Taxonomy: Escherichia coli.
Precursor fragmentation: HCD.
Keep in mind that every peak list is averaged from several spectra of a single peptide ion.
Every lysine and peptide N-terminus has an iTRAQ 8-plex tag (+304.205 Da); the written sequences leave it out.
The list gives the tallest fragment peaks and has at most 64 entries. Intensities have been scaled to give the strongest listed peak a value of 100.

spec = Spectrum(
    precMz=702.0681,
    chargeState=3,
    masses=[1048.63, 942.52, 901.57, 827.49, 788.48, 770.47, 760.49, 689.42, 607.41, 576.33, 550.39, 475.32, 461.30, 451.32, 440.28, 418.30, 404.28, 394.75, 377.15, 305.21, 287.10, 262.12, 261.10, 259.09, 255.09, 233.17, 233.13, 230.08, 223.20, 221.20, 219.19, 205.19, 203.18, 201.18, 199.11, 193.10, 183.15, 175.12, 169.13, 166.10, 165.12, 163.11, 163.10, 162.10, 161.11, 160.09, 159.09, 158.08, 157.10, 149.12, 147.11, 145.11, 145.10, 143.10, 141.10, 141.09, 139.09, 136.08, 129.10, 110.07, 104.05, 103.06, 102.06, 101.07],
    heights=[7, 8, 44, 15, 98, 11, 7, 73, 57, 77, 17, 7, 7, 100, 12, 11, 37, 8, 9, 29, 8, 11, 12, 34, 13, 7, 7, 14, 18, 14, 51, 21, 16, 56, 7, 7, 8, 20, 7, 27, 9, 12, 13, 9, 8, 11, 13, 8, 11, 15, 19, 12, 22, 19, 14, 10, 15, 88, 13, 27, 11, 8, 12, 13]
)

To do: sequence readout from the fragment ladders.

Since the precursor at m/z 702.0681 has charge 3+, its neutral mass is 2103.182 Da.

Start at 19.018 (water plus a proton) and follow the y series from the C-terminus:
y1 451.32: +432.30 = K(+304.21)
y2 550.39: +99.07 = V
y3 607.41: +57.02 = G
y4 770.47: +163.06 = Y
y5 827.49: +57.02 = G
y6 942.52: +115.03 = D
Last y ion to whole peptide (MH+): 1161.67 = an open gap

b series | from N-terminus | start H+ (1.007):
b1 404.28: +403.27 = V with the terminal +304.21
b2 461.30: +57.02 = G
b3 576.33: +115.03 = D
b4 689.42: +113.09 = L/I
b5 788.48: +99.06 = V
b6 901.57: +113.09 = L/I
b7 1048.63: +147.06 = F

b 1048.63 plus y 942.52 differs from the neutral mass plus two protons by 114.05 = N

The peptide assignment is VGDIVIFNDGYGVK, for which the calculated mass is 2103.183 Da. Note that the steps do not separate L from I.

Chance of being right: 99%
Matched peaks: 129.10 [internal-GV-CO]; 136.08 [imm(Y)]; 157.10 [internal-GV]; 230.08 [internal-ND]; 262.12 [internal-FN]; 287.10 [internal-NDG]; 305.21 [intact tag]; 377.15 [internal-FND]; 404.28 [b(1)]; 451.32 [y(1)]; 461.30 [b(2)]; 550.39 [y(2)]; 576.33 [b(3)]; 607.41 [y(3)]; 689.42 [b(4)]; 760.49 [a(5)]; 770.47 [y(4)]; 788.48 [b(5)]; 827.49 [y(5)]; 901.57 [b(6)]; 942.52 [y(6)]; 1048.63 [b(7)]